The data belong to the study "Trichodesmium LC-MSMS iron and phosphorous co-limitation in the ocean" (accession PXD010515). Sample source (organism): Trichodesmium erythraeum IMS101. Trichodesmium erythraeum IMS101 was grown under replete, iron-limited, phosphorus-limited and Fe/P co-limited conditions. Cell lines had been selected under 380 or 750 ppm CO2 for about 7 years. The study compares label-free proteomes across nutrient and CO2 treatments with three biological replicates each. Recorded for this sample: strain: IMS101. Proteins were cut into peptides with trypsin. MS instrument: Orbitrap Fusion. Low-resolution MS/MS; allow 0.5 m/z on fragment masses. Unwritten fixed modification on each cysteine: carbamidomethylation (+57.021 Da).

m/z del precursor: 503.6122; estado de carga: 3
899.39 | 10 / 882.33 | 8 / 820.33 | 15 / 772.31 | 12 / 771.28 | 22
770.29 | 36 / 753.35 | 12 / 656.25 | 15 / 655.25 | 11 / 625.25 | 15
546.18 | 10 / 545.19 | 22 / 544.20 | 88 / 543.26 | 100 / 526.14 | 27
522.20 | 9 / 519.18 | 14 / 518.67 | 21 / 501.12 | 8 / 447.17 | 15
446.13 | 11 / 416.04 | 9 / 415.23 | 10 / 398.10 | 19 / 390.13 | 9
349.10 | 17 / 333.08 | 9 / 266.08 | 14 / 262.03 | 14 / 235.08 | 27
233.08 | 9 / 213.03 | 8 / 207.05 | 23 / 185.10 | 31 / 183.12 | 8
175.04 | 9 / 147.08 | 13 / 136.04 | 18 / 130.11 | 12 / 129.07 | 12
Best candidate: IVFLHQVQPGGADK
ID confidence: 99%
Mods: none | Theoretical neutral mass: 1507.8147 Da | Intensity explained: 38%
Peak identities: y1-H2O = 129.07; y1 = 147.08; a2 = 185.10; b2 = 213.03; y2 = 262.03; y3 = 333.08; y4 = 390.13; y5 = 447.17; y10++ = 518.67; y6 = 544.20; y6 M+1 = 545.19; y7-NH3 = 655.25; y8-H2O = 753.35; y9-NH3 = 882.33; y9 = 899.39